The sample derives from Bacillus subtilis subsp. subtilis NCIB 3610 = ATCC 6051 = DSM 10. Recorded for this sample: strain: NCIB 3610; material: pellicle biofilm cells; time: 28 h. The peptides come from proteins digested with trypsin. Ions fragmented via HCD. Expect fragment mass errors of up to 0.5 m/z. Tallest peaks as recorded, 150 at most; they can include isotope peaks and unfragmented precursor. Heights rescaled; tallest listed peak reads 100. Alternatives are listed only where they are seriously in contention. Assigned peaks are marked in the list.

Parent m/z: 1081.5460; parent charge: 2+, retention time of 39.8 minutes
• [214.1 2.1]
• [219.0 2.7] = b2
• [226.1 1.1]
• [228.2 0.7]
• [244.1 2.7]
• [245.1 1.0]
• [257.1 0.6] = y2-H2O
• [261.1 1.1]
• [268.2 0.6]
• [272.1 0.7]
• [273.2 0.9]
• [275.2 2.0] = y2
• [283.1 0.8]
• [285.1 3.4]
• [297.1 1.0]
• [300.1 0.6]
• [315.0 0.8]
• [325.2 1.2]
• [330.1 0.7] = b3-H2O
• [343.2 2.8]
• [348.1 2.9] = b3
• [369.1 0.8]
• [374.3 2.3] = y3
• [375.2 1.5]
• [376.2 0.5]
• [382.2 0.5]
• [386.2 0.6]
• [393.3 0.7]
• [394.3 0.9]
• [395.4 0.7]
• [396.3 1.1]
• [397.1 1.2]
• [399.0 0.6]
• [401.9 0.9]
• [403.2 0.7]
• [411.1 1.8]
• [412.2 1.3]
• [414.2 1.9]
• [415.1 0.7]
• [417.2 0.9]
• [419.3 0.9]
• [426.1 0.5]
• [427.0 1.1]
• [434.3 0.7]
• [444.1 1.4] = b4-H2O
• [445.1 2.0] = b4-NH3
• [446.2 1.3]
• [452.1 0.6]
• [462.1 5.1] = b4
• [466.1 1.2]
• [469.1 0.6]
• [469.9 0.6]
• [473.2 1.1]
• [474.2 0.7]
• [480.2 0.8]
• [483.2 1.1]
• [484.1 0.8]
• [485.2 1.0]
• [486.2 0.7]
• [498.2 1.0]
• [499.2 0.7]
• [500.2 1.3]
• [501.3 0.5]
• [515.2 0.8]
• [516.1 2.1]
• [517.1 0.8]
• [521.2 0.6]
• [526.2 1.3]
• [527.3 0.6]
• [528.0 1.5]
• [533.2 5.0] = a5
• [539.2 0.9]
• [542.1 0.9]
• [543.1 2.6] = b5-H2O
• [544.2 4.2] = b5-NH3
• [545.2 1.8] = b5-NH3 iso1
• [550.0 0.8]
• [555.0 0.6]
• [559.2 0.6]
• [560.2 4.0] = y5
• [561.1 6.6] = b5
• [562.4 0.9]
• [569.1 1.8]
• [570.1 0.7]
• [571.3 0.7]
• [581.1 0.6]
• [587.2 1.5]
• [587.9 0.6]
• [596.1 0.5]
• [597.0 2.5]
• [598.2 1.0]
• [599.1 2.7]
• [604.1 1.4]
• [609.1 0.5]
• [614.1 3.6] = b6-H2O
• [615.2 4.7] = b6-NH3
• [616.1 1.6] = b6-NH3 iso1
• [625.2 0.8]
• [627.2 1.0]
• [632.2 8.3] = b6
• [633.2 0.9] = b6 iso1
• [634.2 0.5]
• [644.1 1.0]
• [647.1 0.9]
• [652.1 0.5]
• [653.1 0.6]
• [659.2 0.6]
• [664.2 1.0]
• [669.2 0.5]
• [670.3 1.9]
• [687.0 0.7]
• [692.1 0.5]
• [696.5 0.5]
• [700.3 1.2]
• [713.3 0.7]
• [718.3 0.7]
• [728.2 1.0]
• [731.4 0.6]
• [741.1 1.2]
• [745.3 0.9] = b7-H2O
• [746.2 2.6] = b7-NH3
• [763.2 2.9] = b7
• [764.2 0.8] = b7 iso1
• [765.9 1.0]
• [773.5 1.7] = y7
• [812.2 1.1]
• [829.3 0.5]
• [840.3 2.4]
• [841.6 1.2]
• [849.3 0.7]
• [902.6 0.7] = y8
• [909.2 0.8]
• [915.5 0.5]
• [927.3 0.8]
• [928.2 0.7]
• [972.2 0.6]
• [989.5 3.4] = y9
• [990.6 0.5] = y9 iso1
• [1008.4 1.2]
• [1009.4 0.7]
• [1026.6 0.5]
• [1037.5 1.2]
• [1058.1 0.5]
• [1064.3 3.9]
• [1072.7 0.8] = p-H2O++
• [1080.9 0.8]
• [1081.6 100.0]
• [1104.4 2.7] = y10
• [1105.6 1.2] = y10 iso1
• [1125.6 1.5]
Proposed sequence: SMENVAMPVVDSENVSVVKK - 0.99
Molecular formula: C91H156N24O32S2
Explained intensity: 27%
Bonds covered: 13 of 19
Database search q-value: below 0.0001
Species: Bacillus subtilis
Neutral mass: 2161.077 Da